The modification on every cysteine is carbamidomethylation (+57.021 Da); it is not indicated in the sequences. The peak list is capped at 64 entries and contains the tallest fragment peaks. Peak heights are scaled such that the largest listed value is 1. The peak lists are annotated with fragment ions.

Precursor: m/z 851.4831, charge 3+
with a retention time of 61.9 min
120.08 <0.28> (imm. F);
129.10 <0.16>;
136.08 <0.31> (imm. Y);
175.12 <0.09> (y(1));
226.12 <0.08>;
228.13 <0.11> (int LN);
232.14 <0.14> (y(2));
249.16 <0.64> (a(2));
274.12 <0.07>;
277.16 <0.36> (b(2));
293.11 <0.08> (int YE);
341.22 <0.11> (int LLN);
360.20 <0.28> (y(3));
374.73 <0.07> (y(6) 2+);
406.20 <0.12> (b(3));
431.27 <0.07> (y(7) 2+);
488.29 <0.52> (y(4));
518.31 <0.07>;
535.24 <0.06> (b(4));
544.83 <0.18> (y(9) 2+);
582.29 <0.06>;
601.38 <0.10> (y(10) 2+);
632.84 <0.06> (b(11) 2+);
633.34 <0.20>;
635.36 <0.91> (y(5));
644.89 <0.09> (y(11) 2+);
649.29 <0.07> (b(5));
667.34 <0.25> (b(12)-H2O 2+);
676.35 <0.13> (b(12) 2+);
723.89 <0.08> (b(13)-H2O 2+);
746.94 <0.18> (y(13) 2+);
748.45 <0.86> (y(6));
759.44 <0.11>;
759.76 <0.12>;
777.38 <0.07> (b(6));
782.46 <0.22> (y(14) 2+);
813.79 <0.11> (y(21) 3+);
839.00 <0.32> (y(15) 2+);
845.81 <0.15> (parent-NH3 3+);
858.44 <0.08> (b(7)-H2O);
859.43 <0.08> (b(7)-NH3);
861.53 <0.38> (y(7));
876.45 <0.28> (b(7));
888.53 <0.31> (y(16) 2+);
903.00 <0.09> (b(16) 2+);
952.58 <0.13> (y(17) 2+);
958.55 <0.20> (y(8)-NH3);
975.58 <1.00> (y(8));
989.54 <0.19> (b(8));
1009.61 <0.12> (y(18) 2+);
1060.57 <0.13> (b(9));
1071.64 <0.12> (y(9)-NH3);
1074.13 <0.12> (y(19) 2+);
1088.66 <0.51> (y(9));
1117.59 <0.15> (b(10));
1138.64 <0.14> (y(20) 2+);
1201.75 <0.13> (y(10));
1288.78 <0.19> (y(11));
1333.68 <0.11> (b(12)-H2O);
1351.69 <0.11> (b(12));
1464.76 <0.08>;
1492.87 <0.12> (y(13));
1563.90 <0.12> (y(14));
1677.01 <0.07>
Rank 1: LYEENKVIAGFSLLNLLFKQGR
Reliability: 0.99
Modified residues: none; Monoisotopic mass: 2551.4162 Da; Precursor mass error: +4.4 ppm; Bonds covered: 21 of 21; Source protein: Synaptic vesicle membrane protein VAT-1 homolog-like (VAT1L, Q9HCJ6); Location: 306-327; Protein's organism: Homo sapiens; Neutral mass: 2551.427 Da; Residues whose order the peaks leave open: none

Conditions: Organism: Homo sapiens. Digestion protease: trypsin. The spectra were recorded with HCD fragmentation.